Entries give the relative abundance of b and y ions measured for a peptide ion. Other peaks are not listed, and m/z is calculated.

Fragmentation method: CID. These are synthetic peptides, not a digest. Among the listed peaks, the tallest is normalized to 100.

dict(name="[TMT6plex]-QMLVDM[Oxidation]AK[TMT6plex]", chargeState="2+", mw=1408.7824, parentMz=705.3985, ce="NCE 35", ions=[
    (358.229, 23.00, "b1+"),
    (376.276, 16.00, "y1+"),
    (447.313, 8.00, "y2+"),
    (461.267, 2.00, "y6++"),
    (489.269, 20.00, "b2+"),
    (594.348, 52.98, "y3+"),
    (602.353, 49.00, "b3+"),
    (808.444, 14.00, "y5+"),
    (816.449, 100.00, "b5+"),
    (921.528, 10.00, "y6+"),
    (963.484, 4.00, "b6+"),
    (1034.521, 9.00, "b7+"),
    (1052.568, 16.00, "y7+")
])

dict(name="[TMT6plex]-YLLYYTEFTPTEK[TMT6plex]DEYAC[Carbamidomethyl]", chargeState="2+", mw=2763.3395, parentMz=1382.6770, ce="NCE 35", ions=[
    (393.234, 8.00, "b1+"),
    (413.149, 1.00, "y3+"),
    (506.318, 30.00, "b2+"),
    (619.402, 46.00, "b3+"),
    (657.218, 2.00, "y5+"),
    (671.313, 2.00, "y9++"),
    (782.465, 60.99, "b4+"),
    (945.528, 32.01, "b5+"),
    (991.948, 8.00, "y14++"),
    (1014.476, 29.00, "y6+"),
    (1046.576, 23.00, "b6+"),
    (1054.571, 12.00, "b13++"),
    (1112.085, 77.00, "b14++"),
    (1130.022, 4.00, "y16++"),
    (1143.519, 13.00, "y7+"),
    (1175.619, 43.99, "b7+"),
    (1176.606, 77.00, "b15++"),
    (1186.564, 3.00, "y17++"),
    (1244.567, 25.00, "y8+"),
    (1258.138, 66.02, "b16++"),
    (1293.656, 93.02, "b17++"),
    (1322.687, 40.99, "b8+"),
    (1341.619, 100.00, "y9+"),
    (1423.735, 48.00, "b9+"),
    (1442.667, 27.00, "y10+"),
    (1520.787, 1.00, "b10+"),
    (1589.735, 18.99, "y11+"),
    (1621.835, 2.00, "b11+"),
    (1718.778, 23.00, "y12+"),
    (1750.878, 9.00, "b12+"),
    (1819.826, 22.00, "y13+"),
    (1982.889, 21.00, "y14+")
])

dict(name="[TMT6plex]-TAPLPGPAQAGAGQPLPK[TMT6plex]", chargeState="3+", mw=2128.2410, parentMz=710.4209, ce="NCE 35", ions=[
    (331.218, 2.00, "b1+"),
    (342.236, 6.00, "y4++"),
    (376.276, 9.00, "y1+"),
    (402.255, 4.00, "b2+"),
    (406.266, 2.00, "y5++"),
    (434.776, 1.00, "y6++"),
    (470.295, 2.00, "y7++"),
    (473.328, 30.00, "y2+"),
    (499.308, 2.00, "b3+"),
    (534.324, 4.00, "y9++"),
    (586.413, 5.00, "y3+"),
    (598.353, 3.00, "y10++"),
    (612.392, 66.02, "b4+"),
    (633.872, 3.00, "y11++"),
    (682.398, 18.01, "y12++"),
    (683.465, 100.00, "y4+"),
    (759.435, 6.00, "y14++"),
    (766.466, 5.00, "b6+"),
    (811.524, 5.00, "y5+"),
    (815.978, 2.00, "y15++"),
    (863.519, 2.00, "b7+"),
    (864.504, 3.00, "y16++"),
    (868.545, 11.00, "y6+"),
    (934.556, 6.00, "b8+"),
    (939.582, 2.00, "y7+"),
    (996.604, 3.00, "y8+"),
    (1062.615, 7.00, "b9+"),
    (1133.652, 5.00, "b10+"),
    (1190.673, 2.00, "b11+"),
    (1261.710, 3.00, "b12+"),
    (1266.737, 2.00, "y11+"),
    (1318.732, 2.00, "b13+"),
    (1446.790, 4.00, "b14+")
])

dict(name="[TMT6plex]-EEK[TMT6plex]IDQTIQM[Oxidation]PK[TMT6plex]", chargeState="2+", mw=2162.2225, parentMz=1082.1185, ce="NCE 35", ions=[
    (359.213, 4.00, "b1+"),
    (376.276, 8.00, "y1+"),
    (473.328, 100.00, "y2+"),
    (488.255, 7.00, "b2+"),
    (601.345, 1.00, "b6++"),
    (620.364, 12.00, "y3+"),
    (651.869, 2.00, "b7++"),
    (708.411, 3.00, "b8++"),
    (748.422, 18.01, "y4+"),
    (772.440, 14.00, "b9++"),
    (838.495, 14.00, "y10++"),
    (845.513, 26.00, "b3+"),
    (861.507, 8.00, "y5+"),
    (894.484, 3.00, "b11++"),
    (903.016, 30.00, "y11++"),
    (958.597, 27.00, "b4+"),
    (962.554, 14.00, "y6+"),
    (1090.613, 29.00, "y7+"),
    (1201.683, 16.00, "b6+"),
    (1205.640, 15.00, "y8+"),
    (1302.731, 18.01, "b7+"),
    (1318.724, 9.00, "y9+"),
    (1415.815, 37.99, "b8+"),
    (1543.873, 64.01, "b9+"),
    (1675.982, 7.00, "y10+"),
    (1690.909, 52.98, "b10+"),
    (1787.961, 2.00, "b11+"),
    (1805.024, 5.00, "y11+")
])

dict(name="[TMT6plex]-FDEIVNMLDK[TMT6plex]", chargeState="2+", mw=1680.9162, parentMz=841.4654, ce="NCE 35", ions=[
    (376.276, 81.01, "y1+"),
    (377.239, 15.00, "b1+"),
    (474.773, 2.00, "y6++"),
    (491.303, 13.00, "y2+"),
    (492.266, 52.98, "b2+"),
    (604.387, 15.00, "y3+"),
    (621.308, 41.99, "b3+"),
    (653.350, 2.00, "y9++"),
    (734.392, 34.01, "b4+"),
    (735.427, 20.00, "y4+"),
    (849.470, 16.00, "y5+"),
    (947.504, 18.99, "b6+"),
    (948.539, 41.99, "y6+"),
    (1061.623, 30.00, "y7+"),
    (1078.544, 15.00, "b7+"),
    (1190.665, 37.99, "y8+"),
    (1191.628, 23.00, "b8+"),
    (1305.692, 18.01, "y9+"),
    (1306.655, 100.00, "b9+")
])

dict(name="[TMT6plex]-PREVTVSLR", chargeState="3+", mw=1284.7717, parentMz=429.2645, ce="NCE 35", ions=[
    (175.119, 43.99, "y1+"),
    (237.655, 1.00, "y4++"),
    (242.166, 4.00, "b2++"),
    (288.203, 12.00, "y2+"),
    (306.687, 52.98, "b3++"),
    (327.223, 2.00, "b1+"),
    (337.713, 1.00, "y6++"),
    (356.221, 21.00, "b4++"),
    (375.235, 41.99, "y3+"),
    (402.235, 8.00, "y7++"),
    (406.745, 18.01, "b5++"),
    (456.279, 27.00, "b6++"),
    (474.303, 33.01, "y4+"),
    (483.324, 3.00, "b2+"),
    (499.795, 100.00, "b7++"),
    (556.337, 62.99, "b8++"),
    (575.351, 50.98, "y5+"),
    (612.367, 3.00, "b3+"),
    (674.420, 24.00, "y6+"),
    (803.462, 2.00, "y7+"),
    (812.483, 2.00, "b5+"),
    (998.583, 6.00, "b7+")
])

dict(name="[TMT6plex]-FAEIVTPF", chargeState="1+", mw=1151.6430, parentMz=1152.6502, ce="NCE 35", ions=[
    (377.239, 2.00, "b1+"),
    (448.276, 4.00, "b2+"),
    (577.318, 24.00, "b3+"),
    (690.402, 33.01, "b4+"),
    (789.471, 56.01, "b5+"),
    (890.518, 100.00, "b6+"),
    (987.571, 3.00, "b7+")
])

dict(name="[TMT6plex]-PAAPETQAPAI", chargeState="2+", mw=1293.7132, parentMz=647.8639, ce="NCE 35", ions=[
    (300.192, 47.00, "y3+"),
    (371.229, 10.00, "y4+"),
    (398.260, 2.00, "b2+"),
    (469.297, 9.00, "b3+"),
    (499.287, 2.00, "y5+"),
    (566.350, 1.00, "b4+"),
    (600.335, 4.00, "y6+"),
    (695.393, 2.00, "b5+"),
    (796.440, 2.00, "b6+"),
    (826.430, 8.00, "y8+"),
    (897.468, 1.00, "y9+"),
    (924.499, 14.00, "b7+"),
    (995.536, 100.00, "b8+")
])